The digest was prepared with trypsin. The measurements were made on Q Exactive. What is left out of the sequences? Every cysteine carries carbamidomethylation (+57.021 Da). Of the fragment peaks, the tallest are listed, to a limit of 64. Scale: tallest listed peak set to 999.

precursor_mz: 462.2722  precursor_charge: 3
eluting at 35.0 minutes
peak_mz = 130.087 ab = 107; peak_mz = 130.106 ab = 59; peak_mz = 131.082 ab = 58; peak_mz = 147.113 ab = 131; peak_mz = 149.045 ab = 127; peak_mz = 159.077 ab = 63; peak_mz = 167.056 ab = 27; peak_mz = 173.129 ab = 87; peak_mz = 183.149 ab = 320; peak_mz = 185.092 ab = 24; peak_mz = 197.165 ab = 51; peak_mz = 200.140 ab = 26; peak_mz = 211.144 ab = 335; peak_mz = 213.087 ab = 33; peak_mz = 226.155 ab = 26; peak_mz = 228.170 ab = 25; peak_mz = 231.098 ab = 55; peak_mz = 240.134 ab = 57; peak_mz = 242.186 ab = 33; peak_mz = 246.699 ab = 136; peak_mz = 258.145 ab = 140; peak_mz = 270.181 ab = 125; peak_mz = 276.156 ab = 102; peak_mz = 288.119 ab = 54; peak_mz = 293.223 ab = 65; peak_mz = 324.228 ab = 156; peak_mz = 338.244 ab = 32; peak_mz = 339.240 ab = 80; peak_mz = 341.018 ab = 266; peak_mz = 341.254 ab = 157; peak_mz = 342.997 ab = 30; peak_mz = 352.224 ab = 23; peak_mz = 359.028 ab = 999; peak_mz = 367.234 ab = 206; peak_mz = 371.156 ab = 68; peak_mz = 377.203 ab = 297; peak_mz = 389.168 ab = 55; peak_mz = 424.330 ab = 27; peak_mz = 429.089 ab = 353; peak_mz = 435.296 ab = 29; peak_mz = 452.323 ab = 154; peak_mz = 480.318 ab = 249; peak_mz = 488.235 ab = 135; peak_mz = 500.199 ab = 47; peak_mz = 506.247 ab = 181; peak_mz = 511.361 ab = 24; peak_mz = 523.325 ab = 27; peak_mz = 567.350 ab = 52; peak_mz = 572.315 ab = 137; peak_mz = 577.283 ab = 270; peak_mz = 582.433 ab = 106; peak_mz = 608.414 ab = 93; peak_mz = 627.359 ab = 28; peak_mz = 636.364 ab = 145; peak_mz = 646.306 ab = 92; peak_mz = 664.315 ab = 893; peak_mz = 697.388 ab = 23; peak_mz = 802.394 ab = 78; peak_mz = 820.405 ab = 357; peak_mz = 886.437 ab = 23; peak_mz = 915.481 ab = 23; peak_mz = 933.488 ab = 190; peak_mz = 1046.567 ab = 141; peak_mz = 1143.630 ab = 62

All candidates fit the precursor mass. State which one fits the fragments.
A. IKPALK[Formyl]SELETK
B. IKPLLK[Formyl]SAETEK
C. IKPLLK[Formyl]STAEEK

B.

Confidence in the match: good, 90%
What each peak is:
y1	147.113
y2	276.156
y3	377.203
y4	506.247
y5	577.283
y6	664.315
y7	820.405
y8	933.488
y9	1046.567
y10	1143.630
y10++	572.315
y11++	636.364
b2	242.186
b3	339.240
b4	452.323
y1-NH3	130.087
y2-H2O	258.145
y4-H2O	488.235
y6-H2O	646.306
y7-H2O	802.394
y8-H2O	915.481
y11-H2O++	627.359
b4-NH3	435.296
a4	424.330
internal-SA-CO	131.082
internal-SA	159.077
internal-PL-CO	183.149
internal-PL	211.144
internal-ET-H2O	213.087
internal-KP	226.155
internal-ET	231.098
internal-LK[Formyl]	270.181
internal-SAE	288.119
internal-PLL	324.228
internal-SAET	389.168
internal-PLLK[Formyl]	480.318
internal-PLLK[Formyl]S	567.350